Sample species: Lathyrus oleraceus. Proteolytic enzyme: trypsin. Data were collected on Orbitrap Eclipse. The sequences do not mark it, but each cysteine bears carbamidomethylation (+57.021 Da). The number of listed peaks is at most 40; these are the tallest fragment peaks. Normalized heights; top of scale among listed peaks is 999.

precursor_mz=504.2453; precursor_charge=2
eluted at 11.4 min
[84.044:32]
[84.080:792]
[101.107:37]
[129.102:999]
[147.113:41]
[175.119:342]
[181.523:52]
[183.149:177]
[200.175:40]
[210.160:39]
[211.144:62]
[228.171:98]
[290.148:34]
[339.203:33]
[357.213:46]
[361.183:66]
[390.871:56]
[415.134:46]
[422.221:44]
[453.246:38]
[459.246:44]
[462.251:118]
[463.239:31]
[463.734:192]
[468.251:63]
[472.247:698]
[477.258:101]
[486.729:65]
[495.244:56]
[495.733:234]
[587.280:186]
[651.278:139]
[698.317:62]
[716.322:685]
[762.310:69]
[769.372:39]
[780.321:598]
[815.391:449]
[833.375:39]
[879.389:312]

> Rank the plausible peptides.
KVEM[Oxidation]DDVR
Posterior probability: 0.98

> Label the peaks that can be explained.
immonium E-H2O (84.04) | immonium K-NH3 (84.08) | a1 (101.11) | y1 (175.12) | a2 (200.18) | b2-H2O (210.16) | b2-NH3 (211.14) | b2 (228.17) | b3-H2O (339.20) | b3 (357.21) | precursor-CH4SO^2 (472.25) | precursor-H2O^2 (495.24) | precursor-NH3^2 (495.73) | y5-CH4SO (587.28) | y5 (651.28) | y6-CH4SO (716.32) | y6-H2O (762.31) | b7-CH4SO (769.37) | y6 (780.32) | y7-CH4SO (815.39) | b7 (833.38) | y7 (879.39)

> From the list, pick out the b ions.
b2, b3 and b7.

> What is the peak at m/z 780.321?
m/z 780.321 represents y6, namely the last 6 residues (EMDDVR), charge 1+.